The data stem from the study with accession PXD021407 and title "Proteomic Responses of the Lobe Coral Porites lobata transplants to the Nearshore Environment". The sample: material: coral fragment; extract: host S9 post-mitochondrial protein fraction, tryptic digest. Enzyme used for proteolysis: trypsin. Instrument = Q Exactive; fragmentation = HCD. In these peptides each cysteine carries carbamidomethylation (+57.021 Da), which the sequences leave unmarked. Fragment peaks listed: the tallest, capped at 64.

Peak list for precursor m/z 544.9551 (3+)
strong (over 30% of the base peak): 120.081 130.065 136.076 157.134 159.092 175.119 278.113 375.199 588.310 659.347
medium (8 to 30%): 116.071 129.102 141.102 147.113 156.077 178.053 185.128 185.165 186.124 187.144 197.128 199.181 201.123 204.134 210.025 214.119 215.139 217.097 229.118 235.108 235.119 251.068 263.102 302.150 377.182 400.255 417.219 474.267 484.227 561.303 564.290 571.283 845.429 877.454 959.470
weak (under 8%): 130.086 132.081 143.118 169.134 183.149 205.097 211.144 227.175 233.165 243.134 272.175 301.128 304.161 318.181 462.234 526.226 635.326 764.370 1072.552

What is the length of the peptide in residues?
It contains 14 residues.

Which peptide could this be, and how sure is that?
AIYNVINWANVAER
ID confidence: high
Competing matches: none

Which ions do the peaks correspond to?
136.076 → imm. Y
157.134 → a2
159.092 → imm. W
175.119 → y1
185.128 → b2
186.124 → NV-CO internal
214.119 → NV internal
278.113 → YN internal
301.128 → NW internal
304.161 → y2
375.199 → y3
377.182 → YNV internal
462.234 → b4
474.267 → y4
561.303 → b5
571.283 → y5-NH3
588.310 → y5
659.347 → y6
845.429 → y7
959.470 → y8
1072.552 → y9

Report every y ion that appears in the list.
y1, y2, y3, y4, y5, y6, y7, y8 and y9.

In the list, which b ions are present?
b2, b4 and b5.

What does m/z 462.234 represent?
The peak at m/z 462.234 comes from b4, that is, the first 4 residues (AIYN), charge 1+.